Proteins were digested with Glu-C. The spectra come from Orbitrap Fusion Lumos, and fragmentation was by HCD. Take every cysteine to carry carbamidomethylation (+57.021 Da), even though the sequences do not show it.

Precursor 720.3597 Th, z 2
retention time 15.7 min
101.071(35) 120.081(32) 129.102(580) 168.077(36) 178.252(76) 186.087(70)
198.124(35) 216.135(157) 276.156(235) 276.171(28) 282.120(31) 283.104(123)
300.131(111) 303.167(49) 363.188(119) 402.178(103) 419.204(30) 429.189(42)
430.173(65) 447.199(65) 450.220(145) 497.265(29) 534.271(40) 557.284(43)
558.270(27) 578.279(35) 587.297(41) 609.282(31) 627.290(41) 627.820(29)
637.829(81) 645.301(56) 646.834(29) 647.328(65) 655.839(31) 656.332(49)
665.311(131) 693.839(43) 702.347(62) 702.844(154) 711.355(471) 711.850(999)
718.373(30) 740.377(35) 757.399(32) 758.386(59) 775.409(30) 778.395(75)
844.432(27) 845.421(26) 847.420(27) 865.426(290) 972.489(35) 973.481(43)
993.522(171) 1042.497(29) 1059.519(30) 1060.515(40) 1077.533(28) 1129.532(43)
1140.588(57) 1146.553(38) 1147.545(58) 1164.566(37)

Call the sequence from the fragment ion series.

The precursor appears at m/z 720.3597 with charge 2+; its neutral mass is 1438.705 Da.

We read the y series from the C-terminus, starting from water plus a proton (19.018):
y2 276.156: +257.138 = maybe E + K, or R + T; order not shown
y3 363.188: +87.032 = S
y4 450.220: +87.032 = S
y5 578.279: +128.059 = Q
y6 665.311: +87.032 = S
y7 778.395: +113.084 = L/I
y8 865.426: +87.031 = S
y9 993.522: +128.096 = K
y10 1140.588: +147.066 = F
From the last y ion to the whole peptide (MH+): 299.12 = a gap (residues unknown)

Take a proton (1.007) as the start and read the b series from the N-terminus:
b2 186.087: +185.080 = maybe A + N, or G + Q; order not shown
b3 300.131: +114.044 = N
b4 447.199: +147.068 = F
b 775.409: +328.210 = a gap (residues unknown)
b 1077.533: +302.124 = a gap (residues unknown)
b 1164.566: +87.033 = S
How far from the last b ion to MH+ minus water? 257.14 = maybe A + W, or E + K, or R + T; order not shown

These steps get as far as <185.080>NFKSLSQSS<257.138>, leaving the gaps open. Each L may be isoleucine.

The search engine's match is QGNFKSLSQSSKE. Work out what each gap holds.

QG weighs 185.080, for the gap of 185.080.
KE weighs 257.138, for the gap of 257.138.
Total: 1438.705 Da calculated, 1438.705 Da from the precursor.

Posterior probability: 99%
Fragment assignments: prec-NH3++ at 711.85, prec-H2O++ at 711.36, y8 at 865.43, y2 at 276.16, y9 at 993.52, internal-KS at 216.14, y4 at 450.22, y6 at 665.31, b3-NH3 at 283.10, y3 at 363.19, b3 at 300.13, b12-H2O++ at 637.83, y7 at 778.40, b2 at 186.09, b4 at 447.20, y12-H2O++ at 647.33, b4-NH3 at 430.17, b7-NH3 at 758.39, b11-NH3 at 1147.55, y10 at 1140.59, b6-NH3 at 645.30, internal-SSK at 303.17, y12++ at 656.33, b5-H2O at 557.28, b9-NH3 at 973.48, b4-H2O at 429.19, b10-NH3 at 1060.52, b11-H2O at 1146.55, b11 at 1164.57, b2-H2O at 168.08, a1 at 101.07, internal-KS-H2O at 198.12, y5 at 578.28, b9-H2O at 972.49, immonium F at 120.08, b7-H2O at 757.40, b3-H2O at 282.12, b10-H2O at 1059.52, a4 at 419.20, b7 at 775.41, b12++ at 646.83, y11++ at 627.82, y9++ at 497.27, b10 at 1077.53, internal-FK at 276.17, b5-NH3 at 558.27, b8-H2O at 844.43, y8-H2O at 847.42, b8-NH3 at 845.42